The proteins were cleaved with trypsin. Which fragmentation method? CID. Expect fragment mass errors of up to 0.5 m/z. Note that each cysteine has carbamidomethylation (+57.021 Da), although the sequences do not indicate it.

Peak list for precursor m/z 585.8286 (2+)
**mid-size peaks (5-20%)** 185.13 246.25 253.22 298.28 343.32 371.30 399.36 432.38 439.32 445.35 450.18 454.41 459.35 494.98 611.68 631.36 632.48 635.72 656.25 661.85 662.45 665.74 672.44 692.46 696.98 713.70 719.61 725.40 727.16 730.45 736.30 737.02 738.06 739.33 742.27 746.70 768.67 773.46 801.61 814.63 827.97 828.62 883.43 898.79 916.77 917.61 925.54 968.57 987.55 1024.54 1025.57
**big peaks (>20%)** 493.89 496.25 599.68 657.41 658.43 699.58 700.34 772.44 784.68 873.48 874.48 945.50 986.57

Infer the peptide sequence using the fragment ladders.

The precursor m/z of 585.8286 at charge 2+ translates to a neutral mass of 1169.643 Da.

From the C-terminus, the y series, with water plus one proton (19.018) as its origin:
y2 246.25: +227.23 = a gap that may be A + R, or K/Q + V, or L/I + N (this step gives no order)
y3 432.38: +186.13 = W
y5 657.41: +225.03 = a gap that may be K/Q + P (this step gives no order)
y6 772.44: +115.03 = D
y7 873.48: +101.04 = T
y8 986.57: +113.09 = L/I
From the end of the y ladder to the whole peptide (MH+): 184.08 = a gap that may be A + L/I, or P + S (this step gives no order)

The b-ion series, read from the N-terminus, with a start of 1.007 (one proton):
b2 185.13: +184.12 = a gap that may be A + L/I, or P + S (this step gives no order)
b3 298.28: +113.15 = L/I
b4 399.36: +101.08 = T
b? 739.33: +339.97 = a gap of unknown composition
b? 925.54: +186.21 = W
b? 1024.54: +99.00 = V
From the last b ion to the whole peptide (MH+ - H2O): 128.10 = K/Q

Combined: [gap 184.12]LTD[gap 225.03]WV(K/Q). These steps give only the mass of each gap. I and L are not distinguished.

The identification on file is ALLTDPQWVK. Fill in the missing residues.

184.12: AL, 184.121 by calculation
225.03: PQ, 225.111 by calculation
Its calculated mass is 1169.644 Da, and the precursor gives 1169.643.

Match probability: 0.99
Assignments: 657.41 [y5]; 873.48 [y7]; 493.89 [y8++]; 772.44 [y6]; 986.57 [y8]; 496.25 [b5-H2O]; 874.48 [y7 M+1]; 658.43 [y5 M+1]; 987.55 [y8 M+1]; 432.38 [y3]; 1024.54 [b9]; 399.36 [b4]; 739.33 [b7]; 773.46 [y6 M+1]; 298.28 [b3]; 968.57 [y8-H2O]; 185.13 [b2]; 925.54 [b8]; 371.30 [a4]; 246.25 [y2]; 1025.57 [b9 M+1]